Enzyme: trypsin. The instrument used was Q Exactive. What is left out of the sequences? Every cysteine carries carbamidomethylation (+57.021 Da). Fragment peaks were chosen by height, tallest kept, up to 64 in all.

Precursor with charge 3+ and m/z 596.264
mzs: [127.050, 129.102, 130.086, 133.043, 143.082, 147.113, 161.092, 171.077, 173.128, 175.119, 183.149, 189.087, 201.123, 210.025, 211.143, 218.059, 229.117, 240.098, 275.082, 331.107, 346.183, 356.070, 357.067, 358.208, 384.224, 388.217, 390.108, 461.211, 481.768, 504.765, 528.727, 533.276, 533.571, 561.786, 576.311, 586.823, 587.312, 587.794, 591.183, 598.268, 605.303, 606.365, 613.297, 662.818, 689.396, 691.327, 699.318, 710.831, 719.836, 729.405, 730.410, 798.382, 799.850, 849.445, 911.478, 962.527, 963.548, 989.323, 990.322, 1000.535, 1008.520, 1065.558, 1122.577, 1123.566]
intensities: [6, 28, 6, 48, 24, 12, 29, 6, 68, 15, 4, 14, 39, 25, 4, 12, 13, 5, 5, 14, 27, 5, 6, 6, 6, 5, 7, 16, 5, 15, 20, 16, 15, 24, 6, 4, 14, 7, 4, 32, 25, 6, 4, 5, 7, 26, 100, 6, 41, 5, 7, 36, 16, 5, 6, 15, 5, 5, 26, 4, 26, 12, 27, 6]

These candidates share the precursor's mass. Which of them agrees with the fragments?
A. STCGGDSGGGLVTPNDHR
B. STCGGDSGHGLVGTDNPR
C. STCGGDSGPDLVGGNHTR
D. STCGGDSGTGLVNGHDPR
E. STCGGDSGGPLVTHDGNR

STCGGDSGGPLVTHDGNR, choice E.

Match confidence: confident, 99%
Marked peaks: 699.32 is y6 | 173.13 is internal VT-CO | 133.04 is immonium C(cam) | 719.84 is y15++ | 201.12 is internal VT | 798.38 is y7 | 598.27 is y5 | 161.09 is a2 | 346.18 is y3 | 1122.58 is y11 | 691.33 is y14++ | 1008.52 is y9 | 605.30 is y12++ | 561.79 is y11++ | 533.28 is y10++ | 799.85 is y16++ | 461.21 is y4 | 504.77 is y9++ | 175.12 is y1 | 533.57 is y16+++ | 331.11 is b3-H2O | 189.09 is b2 | 218.06 is internal CG | 1065.56 is y10 | 390.11 is internal CGGD | 171.08 is b2-H2O | 911.48 is y8 | 710.83 is y15-H2O++ | 275.08 is internal CGG | 662.82 is y13++ | 183.15 is internal PL-CO | 211.14 is internal PL